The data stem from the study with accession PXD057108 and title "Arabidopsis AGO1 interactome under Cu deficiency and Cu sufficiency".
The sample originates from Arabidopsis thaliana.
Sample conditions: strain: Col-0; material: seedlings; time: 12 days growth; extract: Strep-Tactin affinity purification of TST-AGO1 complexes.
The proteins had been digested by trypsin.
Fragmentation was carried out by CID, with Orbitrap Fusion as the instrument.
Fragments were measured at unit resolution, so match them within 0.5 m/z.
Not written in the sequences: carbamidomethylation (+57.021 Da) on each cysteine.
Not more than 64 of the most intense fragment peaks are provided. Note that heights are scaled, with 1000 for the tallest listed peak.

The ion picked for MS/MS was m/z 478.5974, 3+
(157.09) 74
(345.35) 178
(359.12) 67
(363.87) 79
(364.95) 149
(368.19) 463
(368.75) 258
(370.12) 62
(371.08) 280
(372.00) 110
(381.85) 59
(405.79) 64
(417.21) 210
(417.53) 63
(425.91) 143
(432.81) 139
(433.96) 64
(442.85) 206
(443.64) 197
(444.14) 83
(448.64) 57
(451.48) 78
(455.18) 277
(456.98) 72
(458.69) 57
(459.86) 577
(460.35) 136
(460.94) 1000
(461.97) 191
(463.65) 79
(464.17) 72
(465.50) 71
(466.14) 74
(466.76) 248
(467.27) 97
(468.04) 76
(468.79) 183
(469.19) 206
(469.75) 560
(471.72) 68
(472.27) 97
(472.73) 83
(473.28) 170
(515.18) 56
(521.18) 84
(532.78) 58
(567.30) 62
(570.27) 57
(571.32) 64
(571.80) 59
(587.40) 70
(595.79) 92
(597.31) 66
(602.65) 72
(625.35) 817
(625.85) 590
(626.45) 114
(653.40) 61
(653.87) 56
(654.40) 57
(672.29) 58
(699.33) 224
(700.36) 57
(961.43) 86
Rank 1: ALGKDVDFDKVAR 99%
Elemental formula: C63H104N18O20
Precursor error: +2.0 ppm
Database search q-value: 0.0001
Measured neutral mass: 1432.770 Da
Residues the ladder does not order: A1-L2, G3-K4, D5-V6, F8-D9, V11-R13
Fragment ions: 345.35 = y3, 368.19 = y6^2+, 370.12 = b4, 425.91 = y7^2+, 455.18 = y12^3+ or y4-H2O, 467.27 = b5-H2O, 472.27 = b9-H2O^2+, 473.28 = y4, 532.78 = y9^2+, 567.30 = b6-NH3, 570.27 = y5-H2O, 571.32 = y5-NH3, 625.35 = y11^2+, 699.33 = b7, 700.36 = b7 M+1, 961.43 = b9